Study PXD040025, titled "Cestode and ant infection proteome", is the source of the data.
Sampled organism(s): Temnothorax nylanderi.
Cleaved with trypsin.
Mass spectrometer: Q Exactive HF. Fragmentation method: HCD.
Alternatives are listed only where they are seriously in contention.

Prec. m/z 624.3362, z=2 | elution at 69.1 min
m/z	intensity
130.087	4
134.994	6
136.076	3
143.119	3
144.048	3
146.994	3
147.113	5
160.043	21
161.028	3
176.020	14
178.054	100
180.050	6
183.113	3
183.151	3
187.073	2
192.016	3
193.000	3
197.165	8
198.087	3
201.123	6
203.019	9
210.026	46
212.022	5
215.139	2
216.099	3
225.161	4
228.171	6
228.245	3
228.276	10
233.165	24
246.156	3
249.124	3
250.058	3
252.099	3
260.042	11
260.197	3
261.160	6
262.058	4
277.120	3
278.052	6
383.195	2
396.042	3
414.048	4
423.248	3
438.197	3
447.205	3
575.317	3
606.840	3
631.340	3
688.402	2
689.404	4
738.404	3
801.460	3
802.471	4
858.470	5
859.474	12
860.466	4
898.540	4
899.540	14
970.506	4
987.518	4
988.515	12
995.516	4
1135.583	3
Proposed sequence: LFEGGLNEQLK (90%)
PTMs: none | Protein match: Troponin T, skeletal muscle isoform X2 (LOC112460956, A0A6J1QH82) | Order taken from the database: L1-F2, G5-L6, N7-Q9
Peak assignments: a2 = 233.165 | b2 = 261.160 | y1 = 147.113 | y8 = 858.470 | y9 = 987.518 | y1-NH3 = 130.087 | y2 = 260.197 | y7 = 801.460 | y5 = 631.340